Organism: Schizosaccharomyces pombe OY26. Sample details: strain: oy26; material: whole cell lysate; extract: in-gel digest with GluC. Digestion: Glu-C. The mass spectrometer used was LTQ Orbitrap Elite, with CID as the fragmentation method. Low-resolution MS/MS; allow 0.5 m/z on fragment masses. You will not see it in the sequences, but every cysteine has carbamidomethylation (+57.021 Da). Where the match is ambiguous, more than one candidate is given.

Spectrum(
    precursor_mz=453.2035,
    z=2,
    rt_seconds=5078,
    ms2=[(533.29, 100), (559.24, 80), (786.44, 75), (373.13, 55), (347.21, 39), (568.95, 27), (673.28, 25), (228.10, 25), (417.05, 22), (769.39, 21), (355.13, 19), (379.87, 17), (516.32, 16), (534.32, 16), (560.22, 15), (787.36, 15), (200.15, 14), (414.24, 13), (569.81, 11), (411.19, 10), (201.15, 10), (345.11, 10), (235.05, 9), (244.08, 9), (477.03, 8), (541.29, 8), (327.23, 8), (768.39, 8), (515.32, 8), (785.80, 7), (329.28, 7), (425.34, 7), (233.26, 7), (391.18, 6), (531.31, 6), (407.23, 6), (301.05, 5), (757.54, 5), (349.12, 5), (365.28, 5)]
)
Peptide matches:
1) GDAEWNIT - very high, 99%
Mods: none; Calculated mass: 904.3927 Da; Precursor mass error: -0.2 ppm; Backbone bonds with an ion: 5 of 7; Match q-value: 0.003; Source protein: Small ribosomal subunit protein uS2B (rps002, Q9P546); Protein's organism: Schizosaccharomyces pombe; Measured neutral mass: 904.392 Da; Peptide ends: one end was not made by the enzyme
Identified fragments:
- y2, 233.26
- y3, 347.21
- y4, 533.29
- b3, 244.08
- b4, 373.13
- b5, 559.24
- b6, 673.28
- b7, 786.44
- y3-H2O, 329.28
- y4-H2O, 515.32
- b4-H2O, 355.13
- b5-H2O, 541.29
- b7-H2O, 768.39
- b7-NH3, 769.39
- a4, 345.11
- a5, 531.31
- y4 isotope, 534.32
- b5 isotope, 560.22
- b7 isotope, 787.36